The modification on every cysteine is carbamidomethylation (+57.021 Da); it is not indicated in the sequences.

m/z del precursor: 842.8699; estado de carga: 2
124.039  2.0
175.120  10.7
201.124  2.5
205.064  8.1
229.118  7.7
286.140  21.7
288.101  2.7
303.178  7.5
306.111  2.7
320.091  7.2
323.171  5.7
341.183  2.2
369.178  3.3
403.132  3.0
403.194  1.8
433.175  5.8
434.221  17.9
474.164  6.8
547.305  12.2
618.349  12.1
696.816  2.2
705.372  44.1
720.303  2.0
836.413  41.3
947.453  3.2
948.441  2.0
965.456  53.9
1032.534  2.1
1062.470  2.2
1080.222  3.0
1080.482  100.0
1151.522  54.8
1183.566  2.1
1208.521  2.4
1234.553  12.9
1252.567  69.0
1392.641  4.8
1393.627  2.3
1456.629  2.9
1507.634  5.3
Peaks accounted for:
  175.120 y1
  303.178 y2
  434.221 y3
  547.305 y4
  705.372 y6
  836.413 y7
  965.456 y8
  1080.482 y9
  1151.522 y10
  1252.567 y11
  1456.629 y13
  229.118 b2
  286.140 b3
  433.175 b4
  947.453 y8-H2O
  1062.470 y9-H2O
  1234.553 y11-H2O
  720.303 y13-NH3^2+
  369.178 b4-CH4SO
  201.124 a2
  205.064 internal-GM[+15.9949]
  288.101 internal-GM[+15.9949]T-H2O
  306.111 internal-GM[+15.9949]T
  320.091 internal-DGM[+15.9949]
ID: LDGM[+15.9949]TADEMSALMQR (confidence 0.99)
Mods: oxidation on M4; Calculated mass: 1683.7266 Da; Matched intensity: 89%; Cleavages seen: 12 of 14; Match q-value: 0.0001; Residues whose order the peaks leave open: L1-D2, S10-A11

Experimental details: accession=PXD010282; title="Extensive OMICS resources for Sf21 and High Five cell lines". The study's record names Spodoptera frugiperda and Trichoplusia ni. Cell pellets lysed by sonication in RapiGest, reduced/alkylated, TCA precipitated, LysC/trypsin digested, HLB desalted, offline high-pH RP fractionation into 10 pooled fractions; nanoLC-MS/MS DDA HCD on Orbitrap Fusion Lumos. Conditions of this sample: strain: High Five; material: cells; extract: tryptic peptides, high pH reversed-phase prefractionated; method: MaxQuant Andromeda peak list, HCD FTMS. Digestion: trypsin. Fragments with a clear isotope pattern were recalculated as singly charged ions.